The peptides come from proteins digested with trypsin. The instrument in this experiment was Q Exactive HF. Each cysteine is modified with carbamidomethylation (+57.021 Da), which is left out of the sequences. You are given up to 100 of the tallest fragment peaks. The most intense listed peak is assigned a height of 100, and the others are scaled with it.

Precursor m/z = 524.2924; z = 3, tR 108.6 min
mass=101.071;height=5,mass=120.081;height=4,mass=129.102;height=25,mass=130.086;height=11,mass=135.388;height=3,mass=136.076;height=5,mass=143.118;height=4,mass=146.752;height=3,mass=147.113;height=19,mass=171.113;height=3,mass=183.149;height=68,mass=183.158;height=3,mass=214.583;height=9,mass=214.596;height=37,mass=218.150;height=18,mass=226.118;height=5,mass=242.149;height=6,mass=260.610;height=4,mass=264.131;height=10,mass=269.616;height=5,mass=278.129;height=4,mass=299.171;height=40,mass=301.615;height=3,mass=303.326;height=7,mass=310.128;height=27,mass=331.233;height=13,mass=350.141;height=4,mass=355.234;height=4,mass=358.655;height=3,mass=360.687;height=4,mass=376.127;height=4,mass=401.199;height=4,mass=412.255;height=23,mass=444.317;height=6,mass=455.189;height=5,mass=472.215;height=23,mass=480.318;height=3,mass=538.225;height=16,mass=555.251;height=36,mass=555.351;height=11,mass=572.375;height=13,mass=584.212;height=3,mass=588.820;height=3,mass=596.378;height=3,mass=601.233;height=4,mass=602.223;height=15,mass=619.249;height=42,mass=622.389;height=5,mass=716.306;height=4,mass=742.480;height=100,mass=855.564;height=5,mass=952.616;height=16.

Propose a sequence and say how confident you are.
DKNNM(ox)PIGLQLIAK, confident

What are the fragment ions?
y1 +K at 147.113, y2 +A at 218.150, y3 +I at 331.233, y4 +L at 444.317, y5 +Q at 572.375, y7 +GL at 742.480, y8 +I at 855.564, y9 +P at 952.616, b4 at 472.215, b5 +M(ox) at 619.249, b5++ at 310.128, b6 +P at 716.306, b6++ at 358.655, y1-H2O at 129.102, y1-NH3 at 130.086, y5-NH3 at 555.351, b2-H2O at 226.118, b4-NH3 at 455.189, b5-CH4SO at 555.251, b5-H2O at 601.233, b5-NH3 at 602.223, b5-NH3++ at 301.615, b6-NH3++ at 350.141, internal IG-CO at 143.118, internal IG at 171.113, internal LQ at 242.149, internal GLQ at 299.171, internal LQL at 355.234, internal NNM(ox) at 376.127, internal IGLQ at 412.255, internal PIGLQL at 622.389, imm Q at 101.071

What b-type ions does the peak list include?
b4, b5 and b6.

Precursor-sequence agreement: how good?
The deviation from the calculated m/z of 524.2922 is +0.3 ppm.